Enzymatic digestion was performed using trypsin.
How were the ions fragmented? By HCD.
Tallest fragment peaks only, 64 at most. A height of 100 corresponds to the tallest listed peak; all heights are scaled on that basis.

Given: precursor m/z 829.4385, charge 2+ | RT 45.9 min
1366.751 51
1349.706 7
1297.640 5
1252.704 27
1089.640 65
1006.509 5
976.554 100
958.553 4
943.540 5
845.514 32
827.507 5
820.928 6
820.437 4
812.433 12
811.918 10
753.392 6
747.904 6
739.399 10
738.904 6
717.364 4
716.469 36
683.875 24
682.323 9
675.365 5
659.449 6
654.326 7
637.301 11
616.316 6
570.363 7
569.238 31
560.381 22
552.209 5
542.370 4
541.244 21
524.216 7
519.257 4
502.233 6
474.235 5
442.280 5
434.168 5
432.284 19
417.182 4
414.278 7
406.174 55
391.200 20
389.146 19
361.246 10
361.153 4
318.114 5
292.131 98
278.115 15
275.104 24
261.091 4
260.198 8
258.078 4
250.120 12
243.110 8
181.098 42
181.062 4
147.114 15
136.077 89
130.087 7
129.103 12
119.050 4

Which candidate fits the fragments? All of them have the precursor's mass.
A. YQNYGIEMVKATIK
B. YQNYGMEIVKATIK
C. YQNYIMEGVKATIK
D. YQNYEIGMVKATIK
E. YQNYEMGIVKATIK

Answer: C, YQNYIMEGVKATIK.

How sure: secure, 99%
Matched peaks:
147.11  y(1) +K
260.20  y(2) +I
361.25  y(3) +T
432.28  y(4) +A
560.38  y(5) +K
659.45  y(6) +V
716.47  y(7) +G
845.51  y(8) +E
976.55  y(9) +M
1089.64  y(10) +I
1252.70  y(11) +Y
1366.75  y(12) +N
683.88  y(12) 2+
747.90  y(13) 2+ +Q
292.13  b(2) +YQ
406.17  b(3) +N
569.24  b(4) +Y
682.32  b(5) +I
1297.64  b(11)
129.10  y(1)-H2O
130.09  y(1)-NH3
414.28  y(4)-H2O
542.37  y(5)-H2O
827.51  y(8)-H2O
958.55  y(9)-H2O
675.37  y(12)-NH3 2+
738.90  y(13)-H2O 2+
739.40  y(13)-NH3 2+
275.10  b(2)-NH3
389.15  b(3)-NH3
552.21  b(4)-NH3
541.24  a(4)
654.33  a(5)
820.44  parent-H2O 2+
820.93  parent-NH3 2+
243.11  int. QN
250.12  int. NY-CO
261.09  int. ME
278.12  int. NY
318.11  int. MEG
391.20  int. NYI
417.18  int. MEGV
519.26  int. QNYI
136.08  Y immonium